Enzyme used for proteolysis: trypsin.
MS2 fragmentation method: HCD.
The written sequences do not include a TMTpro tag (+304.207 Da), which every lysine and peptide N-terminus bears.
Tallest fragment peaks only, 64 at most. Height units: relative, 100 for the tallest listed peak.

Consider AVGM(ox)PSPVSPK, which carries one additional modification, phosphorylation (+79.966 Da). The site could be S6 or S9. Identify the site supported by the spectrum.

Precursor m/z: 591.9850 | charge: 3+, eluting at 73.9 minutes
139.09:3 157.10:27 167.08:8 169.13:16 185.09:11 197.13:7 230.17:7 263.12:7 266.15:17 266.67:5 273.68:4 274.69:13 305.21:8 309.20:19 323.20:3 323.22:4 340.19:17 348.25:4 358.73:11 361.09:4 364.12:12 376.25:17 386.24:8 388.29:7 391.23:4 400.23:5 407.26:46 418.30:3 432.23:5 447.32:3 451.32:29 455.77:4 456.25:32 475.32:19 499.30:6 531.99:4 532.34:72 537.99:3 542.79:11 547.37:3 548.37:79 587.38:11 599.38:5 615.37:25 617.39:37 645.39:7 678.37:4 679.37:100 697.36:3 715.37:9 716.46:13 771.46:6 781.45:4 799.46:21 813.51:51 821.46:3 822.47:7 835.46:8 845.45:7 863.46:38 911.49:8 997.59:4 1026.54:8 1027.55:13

The answer is S9, corresponding to AVGM(ox)PSPVS(ph)PK. S9 accounts for y5^2 at 456.25, y3 at 715.37 and b6 at 863.46, which S6 cannot do.

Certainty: 0.99
Identified fragments: b4 = 679.37, y2 = 548.37, b3 = 532.34, y5-H3PO4 = 813.51, y5-H3PO4^2 = 407.26, b6 = 863.46, y3-H3PO4 = 617.39, y5^2 = 456.25, y1 = 451.32, VG internal = 157.10, b4-CH4SO = 615.37, b6-CH4SO = 799.46, y3-H3PO4^2 = 309.20, b2 = 475.32, b1 = 376.25, PV-CO internal = 169.13, y2^2 = 274.69, y4-H3PO4 = 716.46, PVS(ph) internal = 364.12, PS internal = 185.09, y4-H3PO4^2 = 358.73, y3 = 715.37, y5 = 911.49, intact tag = 305.21, PS-H2O internal = 167.08, a6 = 835.46, PV internal = 197.13, b6-H2O = 845.45, y7-H3PO4^2 = 499.30, a1 = 348.25, y7-H3PO4 = 997.59, a2 = 447.32, y3-H2O = 697.36